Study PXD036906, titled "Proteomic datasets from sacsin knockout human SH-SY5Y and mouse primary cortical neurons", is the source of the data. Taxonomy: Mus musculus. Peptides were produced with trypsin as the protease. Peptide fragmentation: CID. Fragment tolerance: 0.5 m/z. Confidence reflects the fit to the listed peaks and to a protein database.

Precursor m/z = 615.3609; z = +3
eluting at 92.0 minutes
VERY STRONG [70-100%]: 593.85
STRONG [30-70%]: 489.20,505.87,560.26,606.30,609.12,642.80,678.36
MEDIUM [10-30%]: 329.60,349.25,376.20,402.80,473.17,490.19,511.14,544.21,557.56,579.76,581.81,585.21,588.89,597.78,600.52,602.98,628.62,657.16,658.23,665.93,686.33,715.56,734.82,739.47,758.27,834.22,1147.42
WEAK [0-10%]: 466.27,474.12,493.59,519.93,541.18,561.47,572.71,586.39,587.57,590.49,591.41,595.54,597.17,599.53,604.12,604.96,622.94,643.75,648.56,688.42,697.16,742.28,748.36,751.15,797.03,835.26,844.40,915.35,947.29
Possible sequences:
1. [+229.1629]-IFQTDIAEHALK[+229.1629] - confident, 99%
Formula: C79[13C]8H140N18[15N]2O23 | Calculated monoisotopic mass: 1843.0609 Da | Mass error: -0.0 ppm | Intensity explained: 39% | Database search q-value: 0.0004 | Protein: Arginine-hydroxylase NDUFAF5, mitochondrial (Ndufaf5, A2APY7) | Position in protein: 115-126 | Taxon: Mus musculus | Precursor neutral mass: 1843.061 Da | Residues the ladder does not order: F2-D5, A7-E8
Assignments:
349.25	y4(2+)
376.20	y1
489.20	y2
505.87	y7(2+)
560.26	y3
609.12	parent-H2O(3+)
642.80	b9(2+)
678.36	b10(2+)
734.82	b11(2+)
742.28	y11-H2O(2+)
751.15	y11(2+)
834.22	b5
835.26	b5 iso1
947.29	b6
1147.42	b8